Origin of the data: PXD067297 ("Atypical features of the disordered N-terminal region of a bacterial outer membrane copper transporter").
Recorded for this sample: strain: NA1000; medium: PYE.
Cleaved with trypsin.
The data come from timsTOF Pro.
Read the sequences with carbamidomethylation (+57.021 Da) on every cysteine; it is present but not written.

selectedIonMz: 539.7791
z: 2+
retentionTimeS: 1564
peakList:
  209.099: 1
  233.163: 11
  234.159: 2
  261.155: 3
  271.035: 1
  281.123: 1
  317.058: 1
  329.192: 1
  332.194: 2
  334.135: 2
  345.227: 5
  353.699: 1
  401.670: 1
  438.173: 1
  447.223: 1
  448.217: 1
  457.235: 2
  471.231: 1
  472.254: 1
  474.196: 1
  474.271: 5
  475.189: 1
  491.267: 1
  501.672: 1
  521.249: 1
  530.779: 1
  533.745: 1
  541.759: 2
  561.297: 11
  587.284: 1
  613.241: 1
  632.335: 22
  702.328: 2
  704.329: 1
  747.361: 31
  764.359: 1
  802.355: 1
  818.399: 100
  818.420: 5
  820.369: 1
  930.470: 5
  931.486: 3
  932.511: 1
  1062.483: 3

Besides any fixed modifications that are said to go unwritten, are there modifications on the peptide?
No, none.

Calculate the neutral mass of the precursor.
Using (m/z − 1.00728) × 2, the mass is 1077.544 Da.

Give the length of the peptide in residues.
Residues: 10.

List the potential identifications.
FIADASEGLR
Match confidence: 99%
Alternative assignments: none in contention

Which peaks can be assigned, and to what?
345.227 (y3), 474.271 (y4), 561.297 (y5), 632.335 (y6), 747.361 (y7), 818.399 (y8), 931.486 (y9), 261.155 (b2), 332.194 (b3), 447.223 (b4), 457.235 (y4-17), 587.284 (b6-18), 233.163 (a2), 530.779 (precursor-18^2)